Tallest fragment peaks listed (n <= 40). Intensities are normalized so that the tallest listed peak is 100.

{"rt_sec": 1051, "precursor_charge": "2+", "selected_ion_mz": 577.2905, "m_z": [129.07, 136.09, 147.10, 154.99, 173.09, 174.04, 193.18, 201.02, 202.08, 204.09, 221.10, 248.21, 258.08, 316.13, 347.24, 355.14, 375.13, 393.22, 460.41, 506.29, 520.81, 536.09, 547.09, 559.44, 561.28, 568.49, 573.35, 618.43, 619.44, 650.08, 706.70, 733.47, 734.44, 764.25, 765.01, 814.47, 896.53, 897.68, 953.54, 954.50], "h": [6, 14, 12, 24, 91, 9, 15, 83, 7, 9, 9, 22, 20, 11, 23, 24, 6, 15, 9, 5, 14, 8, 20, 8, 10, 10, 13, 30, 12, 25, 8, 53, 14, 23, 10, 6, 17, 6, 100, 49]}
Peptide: AEGYDGTIVTK
P(correct): 99%
Other possibilities: none found
Elemental formula: C50H80N12O19
Calculated mass: 1152.5663 Da
Mass error: +0.2 ppm
Bond coverage: 9 of 10
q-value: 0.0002
Source protein: HYR domain-containing protein (Ccel_3197, B8I0G1)
Position in protein: 337-347
Species: Ruminiclostridium cellulolyticum
Neutral mass: 1152.566 Da
Order not fixed by the main ion series: A1-E2
Fragment assignments: 147.10: y1 | 248.21: y2 | 347.24: y3 | 460.41: y4 | 561.28: y5 | 618.43: y6 | 733.47: y7 | 896.53: y8 | 953.54: y9 | 201.02: b2 | 258.08: b3 | 536.09: b5 | 129.07: y1-H2O | 173.09: a2 | 393.22: a4 | 568.49: precursor-H2O++ | 136.09: immonium Y | 619.44: y6 isotope | 734.44: y7 isotope | 897.68: y8 isotope | 954.50: y9 isotope

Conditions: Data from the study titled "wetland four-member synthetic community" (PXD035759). Sample details: organism: Ruminiclostridium cellulolyticum + Desulfovibrio vulgaris + Methanospirillum hungatei + Methanosaeta concilii; strain: H10 + Hildenborough + JF-1 + GP6; material: cells (quad-culture cell pellet); medium: modified VM medium with 10 g/L cellulose. The enzyme used for digestion was trypsin. The fragmentation method was HCD, and the measurements were made on LTQ Orbitrap Elite. Fragments were measured at unit resolution, so match them within 0.5 m/z.